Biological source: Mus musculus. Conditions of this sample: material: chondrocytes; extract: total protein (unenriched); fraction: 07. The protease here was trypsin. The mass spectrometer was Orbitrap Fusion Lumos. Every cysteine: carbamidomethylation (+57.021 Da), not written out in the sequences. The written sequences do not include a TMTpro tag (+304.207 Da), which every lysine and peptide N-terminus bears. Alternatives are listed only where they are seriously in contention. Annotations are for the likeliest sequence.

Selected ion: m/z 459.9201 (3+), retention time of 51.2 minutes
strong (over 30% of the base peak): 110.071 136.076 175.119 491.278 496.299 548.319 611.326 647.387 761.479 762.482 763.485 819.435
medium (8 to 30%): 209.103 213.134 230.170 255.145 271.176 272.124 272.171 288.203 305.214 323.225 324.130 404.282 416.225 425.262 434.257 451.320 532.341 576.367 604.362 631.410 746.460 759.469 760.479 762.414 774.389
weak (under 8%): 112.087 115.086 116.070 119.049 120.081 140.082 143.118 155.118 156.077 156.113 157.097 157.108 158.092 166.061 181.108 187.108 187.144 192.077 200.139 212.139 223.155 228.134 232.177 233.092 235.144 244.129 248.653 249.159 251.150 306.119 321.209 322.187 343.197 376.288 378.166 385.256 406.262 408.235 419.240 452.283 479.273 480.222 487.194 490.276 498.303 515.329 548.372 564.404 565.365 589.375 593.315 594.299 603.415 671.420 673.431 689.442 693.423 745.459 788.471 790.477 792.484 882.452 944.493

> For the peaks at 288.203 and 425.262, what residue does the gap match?
The observed gap, 137.059, agrees with the residue mass of histidine (H), 137.059.

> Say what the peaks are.
175.119 y1; 288.203 y2; 425.262 y3; 213.134 y3^2+; 496.299 y4; 248.653 y4^2+; 611.326 y5; 774.389 y6; 944.493 y8; 434.257 b1; 491.278 b2; 604.362 b3; 882.452 b5; 157.108 y1-H2O; 158.092 y1-NH3; 271.176 y2-NH3; 408.235 y3-NH3; 479.273 y4-NH3; 593.315 y5-H2O; 594.299 y5-NH3; 406.262 a1; 576.367 a3; 181.108 internal AH-CO; 209.103 internal AH; 223.155 internal HI-CO; 251.150 internal HI; 322.187 internal AHI; 324.130 internal DAH; 487.194 internal YDAH; 110.071 immonium H; 112.087 immonium R-NH3; 136.076 immonium Y; 305.214 intact tag

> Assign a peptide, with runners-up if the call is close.
EGIYDAHIR - 0.99

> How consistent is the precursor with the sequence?
The calculated value is m/z 459.9197, and the resulting error is +0.8 ppm.

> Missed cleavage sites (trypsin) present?
No, none.